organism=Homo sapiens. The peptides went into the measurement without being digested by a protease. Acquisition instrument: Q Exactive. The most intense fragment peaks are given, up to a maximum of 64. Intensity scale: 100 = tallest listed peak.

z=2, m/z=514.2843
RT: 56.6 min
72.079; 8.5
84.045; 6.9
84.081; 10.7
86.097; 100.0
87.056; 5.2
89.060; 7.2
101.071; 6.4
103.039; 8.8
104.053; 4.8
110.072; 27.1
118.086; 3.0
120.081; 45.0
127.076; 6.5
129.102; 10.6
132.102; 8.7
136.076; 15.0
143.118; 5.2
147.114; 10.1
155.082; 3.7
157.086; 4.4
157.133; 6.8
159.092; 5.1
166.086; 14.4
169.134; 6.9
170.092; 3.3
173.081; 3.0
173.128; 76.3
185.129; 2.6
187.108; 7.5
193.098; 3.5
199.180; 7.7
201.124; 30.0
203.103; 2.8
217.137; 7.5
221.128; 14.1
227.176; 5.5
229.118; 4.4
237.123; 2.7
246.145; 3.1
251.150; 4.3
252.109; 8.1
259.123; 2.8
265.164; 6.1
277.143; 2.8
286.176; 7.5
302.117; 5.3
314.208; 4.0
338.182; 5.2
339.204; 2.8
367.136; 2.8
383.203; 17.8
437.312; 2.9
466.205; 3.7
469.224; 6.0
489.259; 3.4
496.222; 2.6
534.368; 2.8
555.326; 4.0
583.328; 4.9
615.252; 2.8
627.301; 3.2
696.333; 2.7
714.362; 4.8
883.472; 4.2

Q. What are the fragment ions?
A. 132.102 y1; 246.145 y2; 383.203 y3; 714.362 y6; 201.124 b2; 314.208 b3; 229.118 y2-NH3; 173.128 a2; 199.180 LL-CO internal; 227.176 LL internal; 251.150 IH internal; 252.109 HN internal; 338.182 SIH internal; 469.224 MSIH internal; 86.097 immonium L/I; 87.056 immonium N; 104.053 immonium M; 110.072 immonium H

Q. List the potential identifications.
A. SLLMSIHNI
Assignment confidence: very high, 99%

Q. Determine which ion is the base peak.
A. That peak, m/z 86.097, is immonium L/I: the immonium ion of leucine or isoleucine.

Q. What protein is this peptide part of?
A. Phosphatidylinositol 4-phosphate 5-kinase type-1 alpha (PIP5K1A, Q99755), residues 324 to 332 (shared; other genes: 1).